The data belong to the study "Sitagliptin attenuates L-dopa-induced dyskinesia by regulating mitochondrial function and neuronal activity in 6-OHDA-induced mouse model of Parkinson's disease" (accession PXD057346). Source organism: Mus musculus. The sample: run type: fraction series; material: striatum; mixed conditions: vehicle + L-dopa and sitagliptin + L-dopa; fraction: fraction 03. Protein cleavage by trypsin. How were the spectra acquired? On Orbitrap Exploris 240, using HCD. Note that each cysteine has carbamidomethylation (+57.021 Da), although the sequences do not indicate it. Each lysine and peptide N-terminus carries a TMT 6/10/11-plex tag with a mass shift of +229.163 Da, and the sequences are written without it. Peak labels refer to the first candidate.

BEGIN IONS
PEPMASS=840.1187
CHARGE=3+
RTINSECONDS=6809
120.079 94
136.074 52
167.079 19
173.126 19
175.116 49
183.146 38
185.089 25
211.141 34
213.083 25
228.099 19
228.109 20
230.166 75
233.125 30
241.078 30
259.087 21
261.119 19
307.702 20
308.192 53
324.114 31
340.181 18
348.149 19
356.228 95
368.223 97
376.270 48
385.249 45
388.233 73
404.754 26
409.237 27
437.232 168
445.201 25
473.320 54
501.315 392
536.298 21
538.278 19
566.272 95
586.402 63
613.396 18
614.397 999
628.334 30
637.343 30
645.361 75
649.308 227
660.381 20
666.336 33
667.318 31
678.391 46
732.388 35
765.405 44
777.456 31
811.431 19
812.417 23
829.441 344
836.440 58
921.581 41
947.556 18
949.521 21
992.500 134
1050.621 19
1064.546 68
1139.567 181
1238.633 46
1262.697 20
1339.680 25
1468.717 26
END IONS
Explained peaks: 120.079 (imm. F); 136.074 (imm. Y); 167.079 (int(PS-H2O)); 175.116 (y1); 183.146 (int(IP-CO)); 185.089 (int(PS)); 211.141 (int(IP)); 230.166 (whole tag); 233.125 (int(YP-CO)); 241.078 (int(EE-H2O)); 259.087 (int(EE)); 261.119 (int(YP)); 308.192 (int(IPP)); 340.181 (int(PLE)); 348.149 (int(YPS)); 368.223 (y3-NH3); 385.249 (y3); 388.233 (b2); 437.232 (int(PPLE)); 445.201 (int(YPSP)); 473.320 (a3); 501.315 (b3); 566.272 (int(PPLEE)); 586.402 (a4); 614.397 (b4); 628.334 (y5-NH3); 645.361 (y5); 667.318 (int(PPLEET)); 732.388 (y6); 811.431 (y7-H2O); 812.417 (y7-NH3); 829.441 (y7); 921.581 (b7); 992.500 (y8); 1050.621 (b8); 1139.567 (y9); 1238.633 (y10); 1262.697 (b10-H2O); 1339.680 (y11); 1468.717 (y12)
Proposed peptide: SALIPPLEETVFYPSPYPIR
Confidence: 99%
PTMs: only the fixed ones
Chemical formula: C118[13C]4H185N24[15N]O32
Theoretical neutral mass: 2517.3722 Da
Precursor mass error: -15.1 ppm
Matched intensity: 79%
Protein: Presenilin-associated rhomboid-like protein, mitochondrial (Parl, Q5XJY4)
Protein positions: 75-94
Organism: Mus musculus
Precursor neutral mass: 2517.334 Da